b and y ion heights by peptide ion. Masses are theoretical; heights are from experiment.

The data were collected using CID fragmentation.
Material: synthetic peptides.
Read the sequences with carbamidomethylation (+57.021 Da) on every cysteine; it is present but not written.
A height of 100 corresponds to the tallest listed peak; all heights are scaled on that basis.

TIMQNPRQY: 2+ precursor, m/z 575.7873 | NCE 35
182.081 2 y1
215.139 16 b2
310.140 4 y2
346.180 6 b3
403.201 3 y6^2
466.241 5 y3
468.721 100 y7^2
474.238 9 b4
485.250 19 b8^2
525.263 3 y8^2
563.294 48 y4
588.281 11 b5
677.337 39 y5
685.334 2 b6
805.395 23 y6
841.435 8 b7
936.436 50 y7
969.493 2 b8

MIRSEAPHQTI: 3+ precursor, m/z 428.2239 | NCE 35
132.102 2 y1
233.150 2 y2
245.132 2 b2
298.164 3 y5^2
309.157 3 b5^2
333.682 3 y6^2
344.676 20 b6^2
361.208 1 y3
393.202 2 b7^2
398.203 2 y7^2
401.233 4 b3
461.732 4 b8^2
519.770 11 y9^2
525.761 12 b9^2
576.285 100 b10^2
595.320 9 y5
617.308 2 b5
666.357 2 y6
688.345 4 b6

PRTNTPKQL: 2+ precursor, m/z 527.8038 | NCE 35
243.158 16 y4^2
254.161 5 b2
260.160 13 y2
355.209 2 b3
388.255 3 y3
398.227 7 b7^2
462.257 67 b8^2
469.252 5 b4
485.308 17 y4
570.299 32 b5
586.356 1 y5
795.447 100 b7
801.446 2 y7

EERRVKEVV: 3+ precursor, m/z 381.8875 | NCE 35
118.086 10 y1
217.155 2 y2
259.092 5 b2
286.151 2 b4^2
335.685 3 b5^2
399.733 9 b6^2
443.285 48 y7^2
464.254 34 b7^2
474.292 3 y4
513.788 100 b8^2

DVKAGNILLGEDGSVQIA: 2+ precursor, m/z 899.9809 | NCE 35
331.198 3 y3
343.198 2 b3
414.235 2 b4
430.266 1 y4
462.779 2 b9^2
471.256 3 b5
517.298 2 y5
555.811 2 b11^2
574.320 2 y6
585.299 6 b6
613.325 2 b12^2
685.352 3 b14^2
689.346 6 y7
698.383 19 b7
734.886 7 b15^2
792.933 15 y16^2
798.915 30 b16^2
811.467 33 b8
818.389 7 y8
842.467 22 y17^2
855.457 100 b17^2
875.411 34 y9
924.551 24 b9
981.573 4 b10
988.495 17 y10
1101.579 18 y11
1110.615 12 b11
1214.663 3 y12
1225.642 9 b12
1282.664 3 b13
1369.696 5 b14
1385.727 3 y14
1456.764 6 y15
1468.764 15 b15
1596.823 2 b16

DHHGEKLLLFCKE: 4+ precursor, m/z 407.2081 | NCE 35
148.060 6 y1
195.580 3 b3^2
253.093 9 b2
276.155 9 y2
288.612 12 b5^2
292.131 48 y4^2
310.831 12 b8^3
348.673 88 y5^2
390.152 6 b3
393.886 6 y9^3
397.549 18 b10^3
436.186 88 y3
450.892 3 b11^3
458.580 6 y11^3
465.743 39 b8^2
493.591 9 b12^3
504.266 9 y12^3
522.285 45 b9^2
525.804 3 y8^2
576.216 3 b5
583.254 100 y4
595.819 9 b10^2
618.836 6 y10^2
675.835 12 b11^2
696.339 9 y5